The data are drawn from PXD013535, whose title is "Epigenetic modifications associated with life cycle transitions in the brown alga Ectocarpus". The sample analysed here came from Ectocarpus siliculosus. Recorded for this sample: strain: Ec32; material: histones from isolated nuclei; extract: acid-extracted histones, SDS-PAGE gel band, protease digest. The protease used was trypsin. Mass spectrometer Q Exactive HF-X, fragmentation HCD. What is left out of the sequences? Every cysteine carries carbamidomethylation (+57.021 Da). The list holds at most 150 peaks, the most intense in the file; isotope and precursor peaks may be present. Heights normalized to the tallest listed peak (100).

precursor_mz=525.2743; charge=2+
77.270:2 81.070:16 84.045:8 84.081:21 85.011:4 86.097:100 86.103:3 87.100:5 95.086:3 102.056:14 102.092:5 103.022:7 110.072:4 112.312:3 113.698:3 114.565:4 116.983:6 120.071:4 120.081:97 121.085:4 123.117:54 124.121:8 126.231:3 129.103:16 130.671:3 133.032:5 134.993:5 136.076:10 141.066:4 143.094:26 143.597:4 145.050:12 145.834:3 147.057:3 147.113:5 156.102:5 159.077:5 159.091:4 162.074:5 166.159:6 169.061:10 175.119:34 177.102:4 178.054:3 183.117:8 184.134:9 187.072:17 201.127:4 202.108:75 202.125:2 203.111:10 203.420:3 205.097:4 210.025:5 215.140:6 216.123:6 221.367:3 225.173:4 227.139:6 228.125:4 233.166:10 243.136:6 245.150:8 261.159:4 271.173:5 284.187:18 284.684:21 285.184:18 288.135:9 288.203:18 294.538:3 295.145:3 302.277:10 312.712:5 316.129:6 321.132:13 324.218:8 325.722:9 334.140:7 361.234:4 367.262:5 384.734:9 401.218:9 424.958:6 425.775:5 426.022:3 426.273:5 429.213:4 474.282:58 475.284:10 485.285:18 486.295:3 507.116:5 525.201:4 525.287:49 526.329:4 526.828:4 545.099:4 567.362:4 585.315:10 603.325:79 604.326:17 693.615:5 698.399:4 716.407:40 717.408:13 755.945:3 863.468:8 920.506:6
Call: EGFLEWLR 99%
Mods: none; Error: -0.1 ppm; Bonds covered: 7 of 7; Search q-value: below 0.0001; Source protein: Methyltransferase type 11 domain-containing protein (Esi_0117_0075, D7FI59); Location: 503-510; Taxon: Ectocarpus siliculosus; Measured neutral mass: 1048.534 Da; Order not shown by the fragments: none
Ions assigned: 84.045: imm(E-H2O), 86.097: imm(L/I), 87.100: imm(L/I) 13C, 102.056: a1, 120.081: imm(F), 121.085: imm(F) 13C, 159.077: a2, 159.091: imm(W), 169.061: b2-H2O, 175.119: y1, 177.102: int GF-CO, 187.072: b2, 205.097: int GF, 215.140: int LE-CO, 233.166: int FL-CO, 243.136: int LE, 261.159: int FL, 271.173: y2-NH3, 288.203: y2, 316.129: b3-H2O, 334.140: b3, 429.213: b4-H2O, 474.282: y3, 475.284: y3 13C, 585.315: y4-H2O, 603.325: y4, 604.326: y4 13C, 698.399: y5-H2O, 716.407: y5, 717.408: y5 13C, 863.468: y6, 920.506: y7